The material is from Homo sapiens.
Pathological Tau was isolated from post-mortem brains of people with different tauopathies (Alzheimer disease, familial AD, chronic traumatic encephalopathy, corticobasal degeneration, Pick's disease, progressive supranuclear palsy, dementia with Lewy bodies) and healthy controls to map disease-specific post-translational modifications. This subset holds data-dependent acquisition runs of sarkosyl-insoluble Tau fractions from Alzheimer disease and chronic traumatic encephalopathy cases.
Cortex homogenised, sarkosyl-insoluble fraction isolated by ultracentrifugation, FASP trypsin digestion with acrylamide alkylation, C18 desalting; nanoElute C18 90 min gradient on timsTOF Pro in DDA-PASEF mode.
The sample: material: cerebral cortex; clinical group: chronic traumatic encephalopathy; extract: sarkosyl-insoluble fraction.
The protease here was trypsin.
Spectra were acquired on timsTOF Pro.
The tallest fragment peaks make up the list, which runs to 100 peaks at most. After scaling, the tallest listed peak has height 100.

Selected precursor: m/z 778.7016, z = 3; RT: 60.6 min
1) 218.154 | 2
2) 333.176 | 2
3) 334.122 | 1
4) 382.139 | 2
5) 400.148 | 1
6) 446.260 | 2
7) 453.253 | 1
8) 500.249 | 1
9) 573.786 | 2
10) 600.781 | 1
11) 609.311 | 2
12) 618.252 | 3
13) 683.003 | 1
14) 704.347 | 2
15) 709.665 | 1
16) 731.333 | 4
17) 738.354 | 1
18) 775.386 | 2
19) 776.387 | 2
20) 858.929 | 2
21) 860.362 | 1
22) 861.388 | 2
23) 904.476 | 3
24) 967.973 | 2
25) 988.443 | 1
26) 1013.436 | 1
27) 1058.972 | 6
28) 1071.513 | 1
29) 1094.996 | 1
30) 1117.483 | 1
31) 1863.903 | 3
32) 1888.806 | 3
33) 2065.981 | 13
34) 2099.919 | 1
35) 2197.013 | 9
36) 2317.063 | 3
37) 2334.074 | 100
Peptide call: HMMAFIEQEANEKAEEIDAK (confidence 0.99)
PTMs: none; Formula: C99H156N26O35S2; Calculated mass: 2333.0668 Da; Precursor error: +6.9 ppm; Bonds covered: 14 of 19
Ions assigned: 333.176 = y3+ | 446.260 = y4+ | 704.347 = y6+ | 775.386 = y7+ | 573.786 = y10++ | 609.311 = y11++ | 858.929 = y15++ | 1863.903 = y16+ | 967.973 = y17++ | 2065.981 = y18+ | 2197.013 = y19+ | 400.148 = b3+ | 618.252 = b5+ | 731.333 = b6+ | 988.443 = b8+ | 1117.483 = b9+ | 1888.806 = b16+ | 1058.972 = b18++ | 382.139 = b3-H2O+ | 2099.919 = b18-NH3+ | 2334.074 = prec+